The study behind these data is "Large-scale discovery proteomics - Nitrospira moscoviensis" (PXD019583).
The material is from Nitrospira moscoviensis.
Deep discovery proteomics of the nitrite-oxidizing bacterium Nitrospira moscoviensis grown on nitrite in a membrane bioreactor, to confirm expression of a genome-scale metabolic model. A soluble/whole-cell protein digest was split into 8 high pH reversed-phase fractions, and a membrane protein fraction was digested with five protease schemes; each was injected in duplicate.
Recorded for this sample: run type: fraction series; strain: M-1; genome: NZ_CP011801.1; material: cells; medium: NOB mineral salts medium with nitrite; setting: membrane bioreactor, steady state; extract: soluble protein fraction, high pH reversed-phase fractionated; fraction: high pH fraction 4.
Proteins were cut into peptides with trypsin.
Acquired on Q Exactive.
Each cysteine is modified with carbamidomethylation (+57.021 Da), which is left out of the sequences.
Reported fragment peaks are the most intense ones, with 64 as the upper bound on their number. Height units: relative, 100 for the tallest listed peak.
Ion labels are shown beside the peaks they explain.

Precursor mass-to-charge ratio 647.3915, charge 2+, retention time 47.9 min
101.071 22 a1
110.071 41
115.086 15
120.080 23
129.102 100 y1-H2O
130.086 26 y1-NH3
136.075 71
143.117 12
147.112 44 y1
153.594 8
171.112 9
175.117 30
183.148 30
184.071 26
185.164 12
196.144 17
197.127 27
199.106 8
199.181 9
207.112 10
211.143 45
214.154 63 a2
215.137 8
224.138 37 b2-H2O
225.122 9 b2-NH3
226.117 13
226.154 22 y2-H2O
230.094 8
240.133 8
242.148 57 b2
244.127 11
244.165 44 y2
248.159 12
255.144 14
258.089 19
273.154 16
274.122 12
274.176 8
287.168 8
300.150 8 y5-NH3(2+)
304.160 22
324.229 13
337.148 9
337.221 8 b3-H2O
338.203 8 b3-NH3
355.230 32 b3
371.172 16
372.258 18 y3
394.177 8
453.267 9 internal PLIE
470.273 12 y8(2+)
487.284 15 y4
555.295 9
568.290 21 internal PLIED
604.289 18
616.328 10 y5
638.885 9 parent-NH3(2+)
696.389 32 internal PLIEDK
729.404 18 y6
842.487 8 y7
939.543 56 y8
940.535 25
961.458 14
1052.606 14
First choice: QLLPLIEDKPK 0.99
Modifications: none | Monoisotopic mass: 1292.7704 Da | Mass error: -1.5 ppm | Share of listed intensity explained: 50% | Backbone bonds with an ion: 9 of 10 | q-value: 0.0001 | From protein: Phosphoenolpyruvate mutase (pepM, A0A0K2G853) | Position in protein: 308-318 | Measured neutral mass: 1292.768 Da | Order not shown by the fragments: Q1-L2